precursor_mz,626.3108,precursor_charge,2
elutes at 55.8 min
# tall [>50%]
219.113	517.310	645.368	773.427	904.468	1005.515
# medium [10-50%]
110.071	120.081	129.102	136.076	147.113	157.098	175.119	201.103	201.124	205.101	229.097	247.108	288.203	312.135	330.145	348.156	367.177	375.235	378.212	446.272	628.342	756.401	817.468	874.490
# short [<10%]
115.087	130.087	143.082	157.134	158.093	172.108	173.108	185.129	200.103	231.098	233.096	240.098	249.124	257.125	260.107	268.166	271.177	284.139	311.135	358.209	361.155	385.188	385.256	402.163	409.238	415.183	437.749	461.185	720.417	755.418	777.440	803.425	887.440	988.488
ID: (+42.01)-GFTMQQAASLR (confidence 0.99)
PTMs: acetylation on the N-terminus
Elemental formula: C53H86N16O17S
Mass error: -0.6 ppm
Matched intensity: 76%
Cleavages seen: 9 of 10
Protein match: Retinaldehyde-binding protein 1 (RLBP1, P12271)
Residues: 206-216
Organism: Homo sapiens
Precursor neutral mass: 1250.607 Da
Peak assignments:
219.113 a2
773.427 y7
645.368 y6
517.310 y5
1005.515 y9
904.468 y8
120.081 immonium F
175.119 y1
247.108 b2
330.145 b3-H2O
756.401 y7-NH3
348.156 b3
446.272 y4
375.235 y3
229.097 b2-H2O
205.101 internal TM-CO
201.124 internal SL
288.203 y2
628.342 y6-NH3
378.212 y7-H2O++
260.107 internal MQ
755.418 y7-H2O
172.108 internal QA-CO
158.093 y1-NH3
233.096 internal TM
257.125 internal QQ
115.087 internal AA-CO
988.488 y9-NH3
143.082 internal AA
249.124 internal FT
271.177 y2-NH3
358.209 y3-NH3
887.440 y8-NH3
200.103 internal QA
461.185 b4-H2O
361.155 internal TMQ

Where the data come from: Species: Homo sapiens. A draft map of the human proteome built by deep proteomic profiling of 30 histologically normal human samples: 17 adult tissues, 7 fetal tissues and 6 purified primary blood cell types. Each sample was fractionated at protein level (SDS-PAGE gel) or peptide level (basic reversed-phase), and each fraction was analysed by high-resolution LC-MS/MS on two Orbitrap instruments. Sample details: clinical group: histologically normal; time: adult; material: retina; extract: SDS-PAGE gel protein fractionation; method: gel fractionation, LTQ Orbitrap Elite; fraction: 17. Digested with trypsin. Method used for fragmentation: HCD.